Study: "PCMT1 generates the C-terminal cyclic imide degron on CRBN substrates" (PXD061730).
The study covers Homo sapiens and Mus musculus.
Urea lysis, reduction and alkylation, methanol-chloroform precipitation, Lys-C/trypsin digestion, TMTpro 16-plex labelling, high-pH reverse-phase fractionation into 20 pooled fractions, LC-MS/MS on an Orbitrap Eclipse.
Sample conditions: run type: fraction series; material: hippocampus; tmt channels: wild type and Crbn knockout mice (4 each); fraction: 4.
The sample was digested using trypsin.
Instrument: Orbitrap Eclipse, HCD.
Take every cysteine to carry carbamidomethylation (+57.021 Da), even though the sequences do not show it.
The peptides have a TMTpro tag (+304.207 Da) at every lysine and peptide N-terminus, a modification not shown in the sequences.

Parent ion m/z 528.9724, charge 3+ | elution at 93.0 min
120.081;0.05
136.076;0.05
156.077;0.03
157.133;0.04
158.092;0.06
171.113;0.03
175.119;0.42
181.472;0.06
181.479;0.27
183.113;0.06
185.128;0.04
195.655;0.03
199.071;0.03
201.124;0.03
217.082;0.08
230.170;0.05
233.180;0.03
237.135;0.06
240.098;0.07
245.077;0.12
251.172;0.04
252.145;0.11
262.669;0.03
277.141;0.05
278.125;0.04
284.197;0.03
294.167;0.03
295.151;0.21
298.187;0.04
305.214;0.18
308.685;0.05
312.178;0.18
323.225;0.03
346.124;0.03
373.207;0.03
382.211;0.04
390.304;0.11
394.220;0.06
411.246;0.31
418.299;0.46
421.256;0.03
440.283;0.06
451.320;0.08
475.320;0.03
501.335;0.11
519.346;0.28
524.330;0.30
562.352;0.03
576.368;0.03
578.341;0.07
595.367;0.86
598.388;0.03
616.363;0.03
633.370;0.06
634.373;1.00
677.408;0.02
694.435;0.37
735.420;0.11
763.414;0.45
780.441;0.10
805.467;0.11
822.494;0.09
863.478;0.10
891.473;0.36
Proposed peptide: LTDEQVALVHR, 99%
Chemical formula: C63[13C]7H118N18[15N]2O21; Precursor error: -0.1 ppm; Bond coverage: 10 of 10; Taxon: Mus musculus; Residues the ladder does not order: none
Labelled peaks: 157.133 is int AL-28; 158.092 is y1-17; 171.113 is int VA; 175.119 is y1; 185.128 is int AL; 199.071 is int TD-18; 217.082 is int TD; 237.135 is int VH; 245.077 is int DE; 262.669 is y4(2+); 284.197 is int VAL; 294.167 is y2-18; 295.151 is y2-17; 298.187 is y5(2+); 305.214 is whole tag; 312.178 is y2; 346.124 is int TDE; 390.304 is a1; 394.220 is y3-17; 411.246 is y3; 418.299 is b1; 421.256 is int ALVH; 501.335 is b2-18; 519.346 is b2; 524.330 is y4; 578.341 is y5-17; 595.367 is y5; 616.363 is b3-18; 634.373 is b3; 677.408 is y6-17; 694.435 is y6; 735.420 is a4; 763.414 is b4; 805.467 is y7-17; 822.494 is y7; 863.478 is a5; 891.473 is b5